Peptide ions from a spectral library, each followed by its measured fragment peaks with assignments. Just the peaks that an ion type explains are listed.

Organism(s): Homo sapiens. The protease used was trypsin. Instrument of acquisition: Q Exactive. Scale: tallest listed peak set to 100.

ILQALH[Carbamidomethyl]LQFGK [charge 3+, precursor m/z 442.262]
101.071;39.5 <imm. Q>
120.081;63.2 <imm. F>
147.113;42.9 <y1>
186.123;18.3 <y2-H2O>
199.180;100.0 <a2>
204.134;50.0 <y2>
227.176;17.2 <b2>
242.150;32.1 <int LQ>
280.177;16.0 <int LH[Carbamidomethyl]-CO>
308.171;28.5 <int LH[Carbamidomethyl]>
313.186;17.8 <int LQA>
351.201;28.9 <y3>
393.716;32.2 <y6(2+)>
462.241;18.4 <y4-NH3>
479.263;15.2 <y4>
485.776;17.9 <y8(2+)>
541.294;43.0 <y9-NH3(2+)>
592.348;20.6 <y5>
786.420;19.6 <y6>
899.512;14.5 <y7>
970.548;17.2 <y8>
Confidence: 0.90